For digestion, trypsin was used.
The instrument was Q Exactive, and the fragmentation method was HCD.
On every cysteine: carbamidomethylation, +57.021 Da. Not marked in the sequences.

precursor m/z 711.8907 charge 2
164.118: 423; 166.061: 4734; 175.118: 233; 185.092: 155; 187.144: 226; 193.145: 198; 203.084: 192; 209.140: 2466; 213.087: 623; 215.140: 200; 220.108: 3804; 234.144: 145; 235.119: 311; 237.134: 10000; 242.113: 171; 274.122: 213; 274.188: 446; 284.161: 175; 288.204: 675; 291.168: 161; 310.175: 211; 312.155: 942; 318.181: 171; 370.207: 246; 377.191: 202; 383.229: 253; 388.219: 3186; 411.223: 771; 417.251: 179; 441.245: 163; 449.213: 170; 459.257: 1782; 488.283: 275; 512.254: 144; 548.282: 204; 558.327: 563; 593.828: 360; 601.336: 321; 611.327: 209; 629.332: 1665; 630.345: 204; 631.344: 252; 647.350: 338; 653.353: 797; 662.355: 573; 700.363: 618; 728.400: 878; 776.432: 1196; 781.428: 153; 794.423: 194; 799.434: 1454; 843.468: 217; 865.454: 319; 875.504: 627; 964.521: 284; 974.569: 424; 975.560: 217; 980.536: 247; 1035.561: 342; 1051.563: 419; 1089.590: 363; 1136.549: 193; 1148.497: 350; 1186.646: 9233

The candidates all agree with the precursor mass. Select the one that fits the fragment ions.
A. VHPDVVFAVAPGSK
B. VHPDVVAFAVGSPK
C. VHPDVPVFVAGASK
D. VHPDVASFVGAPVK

A = VHPDVVFAVAPGSK. Matching the b and y ions to the spectrum gives 20 for A, 15 for B, 10 for C and 9 for D.

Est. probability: 0.99
Interpreted peaks:
234.14	y(2)+
291.17	y(3)+
388.22	y(4)+
459.26	y(5)+
558.33	y(6)+
776.43	y(8)+
875.50	y(9)+
974.57	y(10)+
1089.59	y(11)+
1186.65	y(12)+
593.83	y(12)++
662.36	y(13)++
237.13	b(2)+
449.21	b(4)+
548.28	b(5)+
647.35	b(6)+
794.42	b(7)+
865.45	b(8)+
964.52	b(9)+
1035.56	b(10)+
370.21	y(4)-H2O+
441.25	y(5)-H2O+
653.35	y(13)-H2O++
629.33	b(6)-H2O+
209.14	a(2)+
185.09	internal PD-CO
213.09	internal PD
235.12	internal HP
242.11	internal PGS
312.16	internal PDV
318.18	internal VFA
411.22	internal PDVV
417.25	internal VVFA